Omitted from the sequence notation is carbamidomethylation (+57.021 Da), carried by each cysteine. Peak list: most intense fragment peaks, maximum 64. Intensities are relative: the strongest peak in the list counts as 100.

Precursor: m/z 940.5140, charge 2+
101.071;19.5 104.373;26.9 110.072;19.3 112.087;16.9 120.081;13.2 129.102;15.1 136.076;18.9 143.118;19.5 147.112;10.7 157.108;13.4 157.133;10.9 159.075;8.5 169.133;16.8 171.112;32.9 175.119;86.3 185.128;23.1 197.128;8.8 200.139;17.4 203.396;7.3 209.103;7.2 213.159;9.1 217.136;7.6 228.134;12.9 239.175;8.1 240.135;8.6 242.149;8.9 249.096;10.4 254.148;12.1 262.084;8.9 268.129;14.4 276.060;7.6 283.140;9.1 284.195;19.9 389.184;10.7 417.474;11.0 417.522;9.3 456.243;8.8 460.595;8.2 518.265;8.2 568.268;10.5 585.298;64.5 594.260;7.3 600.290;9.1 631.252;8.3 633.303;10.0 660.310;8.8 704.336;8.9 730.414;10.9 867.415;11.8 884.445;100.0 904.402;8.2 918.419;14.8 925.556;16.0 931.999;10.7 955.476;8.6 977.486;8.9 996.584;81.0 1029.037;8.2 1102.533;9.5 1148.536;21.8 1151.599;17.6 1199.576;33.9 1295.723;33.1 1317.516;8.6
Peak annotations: 175.119 (y1), 925.556 (y9), 996.584 (y10), 1295.723 (y13), 585.298 (b5), 884.445 (b8), 955.476 (b9), 1151.599 (b11), 157.108 (y1-H2O), 568.268 (b5-NH3), 867.415 (b8-NH3), 518.265 (b10-NH3^2), 931.999 (precursor-NH3^2), 143.118 (int. AV-CO), 157.133 (int. LA-CO), 159.075 (int. SA), 169.133 (int. PV-CO), 171.112 (int. AV), 185.128 (int. LA), 197.128 (int. PV), 456.243 (int. PTSAV), 112.087 (R-NH3 immonium)
Peptide: RLAEDLADAPVPTSAVVR (prob. 90%)
Elemental formula: C81H138N24O27
Mass error: -1.5 ppm
Share of listed intensity explained: 54%
Bonds covered: 5 of 17
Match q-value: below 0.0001
Source protein: Universal stress family protein (L490_4361, A0ABR4RLR1)
Taxon: Bordetella bronchiseptica
Measured neutral mass: 1879.013 Da
Order not shown by the fragments: R1-D5, L6-D8, P10-V11, P12-V17

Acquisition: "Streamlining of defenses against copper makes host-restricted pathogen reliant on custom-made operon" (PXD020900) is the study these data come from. Sampled organism(s): Bordetella bronchiseptica. Recorded for this sample: material: cells; medium: Stainer-Scholte medium. Enzymatic digestion was performed using trypsin. Run on Q Exactive.